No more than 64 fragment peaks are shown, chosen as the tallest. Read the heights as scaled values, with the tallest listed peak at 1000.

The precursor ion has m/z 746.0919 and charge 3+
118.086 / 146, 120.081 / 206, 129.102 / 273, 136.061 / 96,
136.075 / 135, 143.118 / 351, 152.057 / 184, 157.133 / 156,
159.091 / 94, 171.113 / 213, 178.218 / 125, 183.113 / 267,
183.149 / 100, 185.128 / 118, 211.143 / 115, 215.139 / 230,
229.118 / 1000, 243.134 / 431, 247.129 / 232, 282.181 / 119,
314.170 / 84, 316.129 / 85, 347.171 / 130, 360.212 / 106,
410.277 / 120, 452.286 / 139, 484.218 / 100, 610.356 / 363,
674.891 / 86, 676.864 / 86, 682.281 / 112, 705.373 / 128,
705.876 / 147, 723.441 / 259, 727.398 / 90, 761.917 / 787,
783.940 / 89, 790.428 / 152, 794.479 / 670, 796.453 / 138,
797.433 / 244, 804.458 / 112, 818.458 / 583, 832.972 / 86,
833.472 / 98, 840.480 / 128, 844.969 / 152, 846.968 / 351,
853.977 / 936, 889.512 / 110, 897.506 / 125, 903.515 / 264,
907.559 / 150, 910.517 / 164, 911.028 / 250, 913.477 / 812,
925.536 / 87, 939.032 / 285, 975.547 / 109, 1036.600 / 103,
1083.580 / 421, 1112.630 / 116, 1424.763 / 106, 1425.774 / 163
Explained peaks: y2-H2O 229.12 | b14^2 761.92 | b10 1083.58 | internal PKDVGI 610.36 | a2 143.12 | b16^2 846.97 | b18^2 939.03 | b17^2 903.52 | y2 247.13 | b2 171.11 | y9-H2O 910.52 | b15^2 790.43 | y1 118.09 | b5 452.29 | b8 796.45 | b9 897.51 | internal PLAK 410.28 | b6-NH3^2 282.18 | y3 360.21 | immonium W 159.09 | internal ALE 314.17
Ranking: {"AVPLAKTDTWPKDVGILALEV": "99%"}
Modified residues: none | Calculated monoisotopic mass: 2235.2515 Da | Precursor mass error: +1.1 ppm | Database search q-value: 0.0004 | Source protein: Hydroxymethylglutaryl-CoA synthase, mitochondrial (HMGCS2, P54868) | Position in protein: 41-61 | Neutral mass: 2235.254 Da | Order taken from the database: A1-V2, P3-A5, K6-D8, P11-V14

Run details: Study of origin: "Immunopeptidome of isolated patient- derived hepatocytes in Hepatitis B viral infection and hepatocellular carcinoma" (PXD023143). The sample was prepared from Homo sapiens. The sample: extract: HLA-I bound peptides (immunoprecipitation). Proteolytic digestion was not part of the sample preparation. Recorded with HCD fragmentation (instrument: Orbitrap Fusion Lumos).